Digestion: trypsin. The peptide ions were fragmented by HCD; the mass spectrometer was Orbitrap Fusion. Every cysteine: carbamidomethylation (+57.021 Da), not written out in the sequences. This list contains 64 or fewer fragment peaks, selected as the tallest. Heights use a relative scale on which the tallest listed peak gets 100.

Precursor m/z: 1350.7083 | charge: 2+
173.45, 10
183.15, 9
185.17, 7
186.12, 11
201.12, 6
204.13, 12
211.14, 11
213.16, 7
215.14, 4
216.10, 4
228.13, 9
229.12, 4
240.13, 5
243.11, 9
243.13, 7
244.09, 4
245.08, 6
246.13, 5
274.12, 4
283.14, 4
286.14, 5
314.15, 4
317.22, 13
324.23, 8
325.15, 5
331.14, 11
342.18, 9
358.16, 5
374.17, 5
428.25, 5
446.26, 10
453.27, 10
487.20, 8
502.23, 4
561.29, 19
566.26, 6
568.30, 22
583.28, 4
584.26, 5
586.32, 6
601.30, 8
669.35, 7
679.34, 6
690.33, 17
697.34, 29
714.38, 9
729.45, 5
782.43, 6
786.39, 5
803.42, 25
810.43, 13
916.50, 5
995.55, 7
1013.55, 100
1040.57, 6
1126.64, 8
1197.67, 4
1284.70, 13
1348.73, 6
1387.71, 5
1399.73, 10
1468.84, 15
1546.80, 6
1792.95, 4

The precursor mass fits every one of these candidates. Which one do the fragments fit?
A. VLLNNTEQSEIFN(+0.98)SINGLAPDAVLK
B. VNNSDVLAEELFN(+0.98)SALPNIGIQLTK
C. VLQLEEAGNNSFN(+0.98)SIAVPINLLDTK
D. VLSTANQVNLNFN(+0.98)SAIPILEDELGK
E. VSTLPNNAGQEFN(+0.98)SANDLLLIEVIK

Candidate D: VLSTANQVNLNFN(+0.98)SAIPILEDELGK. Per candidate, the matched b and y ions number 2 for A, 0 for B, 1 for C, 17 for D and 0 for E.

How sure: highly likely, 90%
Not ruled out: VLSTANQVNLNFN(+0.98)SAIPLLEDELGK, less likely, 5%
Interpreted peaks (first sequence): 204.13: y2+ +GK, 317.22: y3+ +L, 446.26: y4+ +E, 561.29: y5+ +D, 690.33: y6+ +E, 803.42: y7+ +L, 916.50: y8+ +I, 1013.55: y9+ +P, 1126.64: y10+ +I, 1197.67: y11+ +A, 1284.70: y12+ +S, 1399.73: y13+ +N(+0.98), 1546.80: y14+ +F, 213.16: b2+ +VL, 586.32: b6+, 714.38: b7+ +Q, 1040.57: b10+ +VNL, 186.12: y2-H2O+, 428.25: y4-H2O+, 786.39: y7-NH3+, 995.55: y9-H2O+, 185.17: a2+, 183.15: internal-IP-CO, 201.12: internal-LS, 211.14: internal-IP, 215.14: internal-LE-CO, 228.13: internal-QV, 243.11: internal-NQ, 243.13: internal-LE, 245.08: internal-ED, 314.15: internal-ANQ, 324.23: internal-IPI, 342.18: internal-NQV, 358.16: internal-LED, 374.17: internal-STAN, 453.27: internal-PILE, 487.20: internal-LEDE, 568.30: internal-PILED, 697.34: internal-PILEDE